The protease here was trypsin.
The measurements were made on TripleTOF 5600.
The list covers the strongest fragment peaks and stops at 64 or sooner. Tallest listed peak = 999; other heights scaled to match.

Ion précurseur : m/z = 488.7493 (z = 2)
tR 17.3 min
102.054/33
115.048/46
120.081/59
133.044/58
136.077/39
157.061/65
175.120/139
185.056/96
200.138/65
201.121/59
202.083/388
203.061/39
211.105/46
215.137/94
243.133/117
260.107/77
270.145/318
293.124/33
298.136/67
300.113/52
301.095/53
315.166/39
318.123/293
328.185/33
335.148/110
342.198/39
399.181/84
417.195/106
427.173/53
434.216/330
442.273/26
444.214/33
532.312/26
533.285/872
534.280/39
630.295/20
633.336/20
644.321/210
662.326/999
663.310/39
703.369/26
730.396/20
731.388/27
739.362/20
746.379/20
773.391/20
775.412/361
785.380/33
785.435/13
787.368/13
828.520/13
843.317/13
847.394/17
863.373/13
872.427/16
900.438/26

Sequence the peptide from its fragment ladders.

With m/z 488.7493 and charge 2+, the precursor has a neutral mass of 975.484 Da.

y series, C-terminal residue first, counted from water plus a proton (19.018):
y1 175.120: +156.102 = R
y2 335.148: +160.028 = C(+57.02)
y3 434.216: +99.068 = V
y4 533.285: +99.069 = V
y5 662.326: +129.041 = E
y6 775.412: +113.086 = L/I
MH+ minus the last y ion: 201.08 = possibly N + S (order not shown)

b ions, from the N-terminus, starting at a proton (1.007):
b2 202.083: +201.076 = possibly N + S (order not shown)
b3 315.166: +113.083 = L/I
b4 444.214: +129.048 = E

From these steps alone: [201.076]LEVVC(cam)R. Each L may be isoleucine.

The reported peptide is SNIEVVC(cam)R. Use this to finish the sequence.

201.076 = SN (calculated 201.075)
Peptide mass: 975.481 Da (calculated).

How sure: 0.99
Annotated peaks: 662.326 y5, 533.285 y4, 202.083 b2, 775.412 y6, 434.216 y3, 318.123 y2-NH3, 644.321 y5-H2O, 175.120 y1, 243.133 int. IE, 335.148 y2, 417.195 y3-NH3, 185.056 b2-NH3, 215.137 int. IE-CO, 260.107 int. VC(cam), 298.136 b3-NH3, 133.044 immonium C(cam), 315.166 b3, 444.214 b4, 102.054 immonium E, 328.185 int. EVV, 872.427 y7-NH3